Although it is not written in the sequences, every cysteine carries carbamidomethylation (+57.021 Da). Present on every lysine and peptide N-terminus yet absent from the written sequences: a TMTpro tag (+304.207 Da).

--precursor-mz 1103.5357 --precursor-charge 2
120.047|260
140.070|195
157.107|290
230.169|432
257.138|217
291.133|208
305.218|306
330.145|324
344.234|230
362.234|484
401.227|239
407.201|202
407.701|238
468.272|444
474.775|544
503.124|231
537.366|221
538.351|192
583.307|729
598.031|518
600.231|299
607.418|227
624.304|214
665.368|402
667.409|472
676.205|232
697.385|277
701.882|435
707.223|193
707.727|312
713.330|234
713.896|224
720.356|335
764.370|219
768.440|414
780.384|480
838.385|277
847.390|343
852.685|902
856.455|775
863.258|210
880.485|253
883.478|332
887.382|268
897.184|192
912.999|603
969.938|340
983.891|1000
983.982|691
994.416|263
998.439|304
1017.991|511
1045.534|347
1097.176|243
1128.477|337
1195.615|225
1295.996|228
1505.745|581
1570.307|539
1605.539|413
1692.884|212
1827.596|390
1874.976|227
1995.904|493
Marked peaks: intact tag = 305.218 | b1+ = 468.272 | b2+ = 583.307 | y4+ = 768.440 | y5+ = 883.478 | b6+ = 1045.534
Top hit: YDLFSDDYDTSEK, probability 90%
Elemental formula: C86[13C]14H146N16[15N]4O35; Calculated mass: 2205.0611 Da; Mass error: -1.9 ppm; Explained intensity: 11%; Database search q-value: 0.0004; Source protein: Synaptojanin-1 (SYNJ1, O43426); Residues: 786-798; Organism: Homo sapiens

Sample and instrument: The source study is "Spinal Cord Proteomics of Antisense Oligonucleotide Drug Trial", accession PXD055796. Sample from Homo sapiens. Recorded for this sample: run type: fraction series; material: spinal cord tissue; extract: high-pH reversed-phase peptide fraction; fraction: 57. Digestion of the proteins employed trypsin. Instrument = Orbitrap Astral; fragmentation = HCD.